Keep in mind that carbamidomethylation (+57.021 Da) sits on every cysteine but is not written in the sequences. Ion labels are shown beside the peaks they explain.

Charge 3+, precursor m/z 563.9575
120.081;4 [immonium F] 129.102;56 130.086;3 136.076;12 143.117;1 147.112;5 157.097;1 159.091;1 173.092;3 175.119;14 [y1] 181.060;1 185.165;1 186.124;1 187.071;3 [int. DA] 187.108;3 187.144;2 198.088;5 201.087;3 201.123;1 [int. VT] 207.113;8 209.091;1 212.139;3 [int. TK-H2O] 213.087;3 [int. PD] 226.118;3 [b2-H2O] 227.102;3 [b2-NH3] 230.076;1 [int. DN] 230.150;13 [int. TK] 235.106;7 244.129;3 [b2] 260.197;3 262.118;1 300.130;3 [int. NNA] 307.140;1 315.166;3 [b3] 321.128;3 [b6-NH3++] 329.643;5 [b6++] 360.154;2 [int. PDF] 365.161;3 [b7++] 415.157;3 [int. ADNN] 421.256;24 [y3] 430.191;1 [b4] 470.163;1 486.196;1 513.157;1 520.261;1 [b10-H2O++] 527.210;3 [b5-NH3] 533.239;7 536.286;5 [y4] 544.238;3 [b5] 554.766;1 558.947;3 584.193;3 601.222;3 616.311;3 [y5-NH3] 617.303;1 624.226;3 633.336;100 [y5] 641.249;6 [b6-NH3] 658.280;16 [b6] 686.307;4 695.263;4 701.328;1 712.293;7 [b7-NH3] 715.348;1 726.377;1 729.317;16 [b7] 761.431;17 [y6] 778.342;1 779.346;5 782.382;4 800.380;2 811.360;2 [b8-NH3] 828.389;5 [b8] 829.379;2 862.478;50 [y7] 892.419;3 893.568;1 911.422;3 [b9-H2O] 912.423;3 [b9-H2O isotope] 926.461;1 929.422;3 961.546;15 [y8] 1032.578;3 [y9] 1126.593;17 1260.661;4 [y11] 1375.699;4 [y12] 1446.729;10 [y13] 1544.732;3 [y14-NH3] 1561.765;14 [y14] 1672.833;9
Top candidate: KDADNNAVTKPDFVR
ID confidence: 0.99
Could also be: n/a
Modifications: none | Formula: C72H116N22O25 | Calculated mass: 1688.8482 Da | Precursor mass error: +1.5 ppm | Matched intensity: 66% | Species: Verticillium dahliae | Precursor neutral mass: 1688.851 Da | Cleavage: one end was not made by the enzyme | Order not fixed by the main ion series: F13-V14

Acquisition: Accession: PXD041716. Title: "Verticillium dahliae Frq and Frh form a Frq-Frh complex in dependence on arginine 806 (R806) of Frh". Organism: Verticillium dahliae JR2. Cleavage enzyme: trypsin. Analysis was carried out on Q Exactive HF. Charge deconvolution was applied to those fragments whose charge was readable.